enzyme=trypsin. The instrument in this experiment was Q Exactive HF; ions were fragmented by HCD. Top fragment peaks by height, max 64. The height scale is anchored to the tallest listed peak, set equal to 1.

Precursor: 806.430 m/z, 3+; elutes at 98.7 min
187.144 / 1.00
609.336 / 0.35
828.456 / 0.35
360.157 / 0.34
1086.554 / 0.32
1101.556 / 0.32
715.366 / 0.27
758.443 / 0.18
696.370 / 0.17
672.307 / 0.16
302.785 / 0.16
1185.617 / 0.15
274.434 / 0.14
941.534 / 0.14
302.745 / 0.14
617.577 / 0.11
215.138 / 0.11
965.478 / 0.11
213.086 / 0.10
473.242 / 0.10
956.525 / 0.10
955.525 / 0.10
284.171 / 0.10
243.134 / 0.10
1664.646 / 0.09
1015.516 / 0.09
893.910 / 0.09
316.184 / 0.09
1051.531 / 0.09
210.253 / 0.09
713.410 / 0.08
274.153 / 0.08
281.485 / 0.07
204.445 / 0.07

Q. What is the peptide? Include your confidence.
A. DPFILEILQYVYNISPEVHK [99%]

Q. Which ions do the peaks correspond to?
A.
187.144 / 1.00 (n/a)
609.336 / 0.35 (y5)
828.456 / 0.35 (b7)
360.157 / 0.34 (b3)
1086.554 / 0.32 (y9)
1101.556 / 0.32 (n/a)
715.366 / 0.27 (b6)
758.443 / 0.18 (n/a)
696.370 / 0.17 (y6)
672.307 / 0.16 (n/a)
302.785 / 0.16 (n/a)
1185.617 / 0.15 (y10)
274.434 / 0.14 (n/a)
941.534 / 0.14 (b8)
302.745 / 0.14 (n/a)
617.577 / 0.11 (n/a)
215.138 / 0.11 (internal LE-CO)
965.478 / 0.11 (n/a)
213.086 / 0.10 (b2)
473.242 / 0.10 (b4)
956.525 / 0.10 (n/a)
955.525 / 0.10 (n/a)
284.171 / 0.10 (y2)
243.134 / 0.10 (internal LE)
1664.646 / 0.09 (n/a)
1015.516 / 0.09 (n/a)
893.910 / 0.09 (n/a)
316.184 / 0.09 (n/a)
1051.531 / 0.09 (n/a)
210.253 / 0.09 (n/a)
713.410 / 0.08 (n/a)
274.153 / 0.08 (n/a)
281.485 / 0.07 (n/a)
204.445 / 0.07 (n/a)

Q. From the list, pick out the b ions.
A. b2, b3, b4, b6, b7 and b8.

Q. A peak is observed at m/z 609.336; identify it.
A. The ion observed at m/z 609.336 is y5. It represents the last 5 residues (PEVHK), charge 1+.

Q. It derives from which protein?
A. V-type proton ATPase subunit G (Vha13, Q9XZH6), residues 93 to 112.